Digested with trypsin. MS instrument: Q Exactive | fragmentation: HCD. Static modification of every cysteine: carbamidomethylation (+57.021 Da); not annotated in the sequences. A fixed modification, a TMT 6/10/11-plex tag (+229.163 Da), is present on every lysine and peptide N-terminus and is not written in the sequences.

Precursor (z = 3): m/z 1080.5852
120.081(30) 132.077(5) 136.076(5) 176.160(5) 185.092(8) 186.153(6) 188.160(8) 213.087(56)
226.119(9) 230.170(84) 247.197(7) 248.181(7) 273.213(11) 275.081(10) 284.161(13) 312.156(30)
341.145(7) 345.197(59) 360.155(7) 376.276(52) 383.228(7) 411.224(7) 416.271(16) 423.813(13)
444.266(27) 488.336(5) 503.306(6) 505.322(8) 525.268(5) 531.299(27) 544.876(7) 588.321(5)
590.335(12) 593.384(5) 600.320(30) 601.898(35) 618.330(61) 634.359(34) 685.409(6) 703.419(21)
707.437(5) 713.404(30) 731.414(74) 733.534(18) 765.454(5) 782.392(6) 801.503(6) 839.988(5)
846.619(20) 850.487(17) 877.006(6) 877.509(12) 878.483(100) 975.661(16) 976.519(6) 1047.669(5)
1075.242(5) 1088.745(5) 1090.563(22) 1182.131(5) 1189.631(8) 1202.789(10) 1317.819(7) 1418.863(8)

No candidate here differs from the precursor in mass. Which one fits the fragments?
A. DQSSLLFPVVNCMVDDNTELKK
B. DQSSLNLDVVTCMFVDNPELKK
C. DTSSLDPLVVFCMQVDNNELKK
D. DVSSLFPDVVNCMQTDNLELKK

Answer: D (DVSSLFPDVVNCMQTDNLELKK).

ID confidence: 0.99
Ion assignments: Imm-F = 120.081 | internal PD-CO = 185.092 | internal PD = 213.087 | intact tag = 230.170 | internal NC = 275.081 | internal PDV = 312.156 | b_1 = 345.197 | internal FPD = 360.155 | y_1 = 376.276 | internal PDVV = 411.224 | a_2 = 416.271 | y_3++ = 423.813 | b_2 = 444.266 | y_4++ = 488.336 | a_3 = 503.306 | internal PDVVN = 525.268 | b_3 = 531.299 | y_5++ = 544.876 | a_4 = 590.335 | y_6-NH3++ = 593.384 | b_4-H2O = 600.320 | y_6++ = 601.898 | b_4 = 618.330 | a_5 = 703.419 | b_5-H2O = 713.404 | b_5 = 731.414 | y_2 = 733.534 | y_9-NH3++ = 765.454 | y_3 = 846.619 | a_6 = 850.487 | b_6 = 878.483 | y_4 = 975.661 | y_12++ = 976.519 | y_5 = 1088.745 | b_8 = 1090.563 | b_9 = 1189.631 | y_6 = 1202.789 | y_7 = 1317.819 | y_8 = 1418.863